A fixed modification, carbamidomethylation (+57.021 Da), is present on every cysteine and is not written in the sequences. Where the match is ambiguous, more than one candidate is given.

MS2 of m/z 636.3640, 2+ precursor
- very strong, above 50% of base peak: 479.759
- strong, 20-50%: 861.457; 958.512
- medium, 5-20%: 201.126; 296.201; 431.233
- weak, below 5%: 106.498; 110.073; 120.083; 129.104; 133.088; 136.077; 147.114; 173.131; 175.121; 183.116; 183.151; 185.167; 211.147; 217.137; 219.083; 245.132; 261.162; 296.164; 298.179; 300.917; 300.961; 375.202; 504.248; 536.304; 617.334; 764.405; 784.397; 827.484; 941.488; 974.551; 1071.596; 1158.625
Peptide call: LSLPPFLEAER [near certain, 99%]
Chemical formula: C59H94N14O17; Theoretical neutral mass: 1270.6921 Da; Error: +16.7 ppm; Share of listed intensity explained: 91%; Observed mass: 1270.713 Da; Residues whose order the peaks leave open: A9-E10
Ion assignments: y1 (175.121); y3 (375.202); y4 (504.248); y5 (617.334); y6 (764.405); y7 (861.457); y7^2 (431.233); y8 (958.512); y8^2 (479.759); y9 (1071.596); y9^2 (536.304); y10 (1158.625); b2 (201.126); y8-NH3 (941.488); b2-H2O (183.116); b3-H2O (296.201); a2 (173.131); LP-CO internal (183.151); LP internal (211.147); PF-CO internal (217.137); PF internal (245.132); FL internal (261.162); SLP internal (298.179); imm F (120.083)

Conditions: Sample details: material: bacterial cells; medium: meat simulation medium; time: exponential growth phase. Digestion: trypsin. The instrument was Q Exactive HF-X, and the fragmentation method was HCD.